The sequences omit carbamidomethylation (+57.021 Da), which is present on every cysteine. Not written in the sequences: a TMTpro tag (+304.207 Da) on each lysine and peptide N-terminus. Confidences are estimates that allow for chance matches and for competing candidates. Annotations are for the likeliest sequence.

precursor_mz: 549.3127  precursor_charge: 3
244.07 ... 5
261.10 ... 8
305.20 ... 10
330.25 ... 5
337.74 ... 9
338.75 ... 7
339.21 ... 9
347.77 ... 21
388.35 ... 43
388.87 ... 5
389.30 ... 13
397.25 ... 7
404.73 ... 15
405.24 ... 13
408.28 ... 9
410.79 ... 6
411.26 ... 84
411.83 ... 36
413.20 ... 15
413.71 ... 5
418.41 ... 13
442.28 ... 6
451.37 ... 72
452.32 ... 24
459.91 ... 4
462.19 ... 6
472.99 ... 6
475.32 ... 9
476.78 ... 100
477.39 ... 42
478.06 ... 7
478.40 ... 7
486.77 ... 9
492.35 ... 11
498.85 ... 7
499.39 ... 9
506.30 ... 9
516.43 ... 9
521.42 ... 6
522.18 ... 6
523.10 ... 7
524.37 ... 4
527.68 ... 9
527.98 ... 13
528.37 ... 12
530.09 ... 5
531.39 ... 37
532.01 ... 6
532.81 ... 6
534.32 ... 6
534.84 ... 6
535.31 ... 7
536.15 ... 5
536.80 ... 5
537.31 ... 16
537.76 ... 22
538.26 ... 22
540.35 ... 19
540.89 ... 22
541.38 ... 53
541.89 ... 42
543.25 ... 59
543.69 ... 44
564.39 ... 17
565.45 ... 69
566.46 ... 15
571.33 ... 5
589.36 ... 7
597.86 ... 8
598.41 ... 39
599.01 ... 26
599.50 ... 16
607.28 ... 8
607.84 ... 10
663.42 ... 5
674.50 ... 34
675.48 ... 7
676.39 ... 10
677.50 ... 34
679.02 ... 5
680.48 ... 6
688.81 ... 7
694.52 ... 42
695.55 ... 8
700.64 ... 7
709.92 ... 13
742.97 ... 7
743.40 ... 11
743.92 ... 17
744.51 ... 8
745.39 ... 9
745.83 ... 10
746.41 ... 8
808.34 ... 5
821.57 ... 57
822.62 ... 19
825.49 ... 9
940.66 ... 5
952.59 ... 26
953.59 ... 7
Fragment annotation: 451.37 -> y1 +K, 565.45 -> y2 +N, 694.52 -> y3 +E, 347.77 -> y3^2, 825.49 -> y4 +M, 486.77 -> y5^2 +F, 418.41 -> b1 +L, 674.50 -> b3 +QQ, 821.57 -> b4 +F, 411.26 -> b4^2, 952.59 -> b5 +M, 476.78 -> b5^2, 541.38 -> b6^2 +E, 598.41 -> b7^2 +N, 677.50 -> y3-NH3, 543.69 -> parent-H2O^3, 452.32 -> y1 13C, 566.46 -> y2 13C, 675.48 -> b3 13C, 695.55 -> y3 13C, 822.62 -> b4 13C, 953.59 -> b5 13C
Best candidate: LQQFMENK [99%]
Modifications: only the fixed ones; Chemical formula: C61[13C]14H122N14[15N]4O20S; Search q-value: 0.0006; Protein's organism: Homo sapiens; Measured neutral mass: 1644.916 Da

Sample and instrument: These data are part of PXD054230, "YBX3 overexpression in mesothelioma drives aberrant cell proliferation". The sample material stems from Homo sapiens. Experimental condition: material: cultured cells; extract: OOPS interface (RNA-bound proteins); mixed conditions: mesothelioma patient-derived cell lines 7T, 8T, 13T and healthy primary control cells. The protein sample was treated with trypsin for digestion. MS/MS on Orbitrap Fusion Lumos, fragmentation by CID. Fragment masses are of low resolution, good to about 0.5 m/z.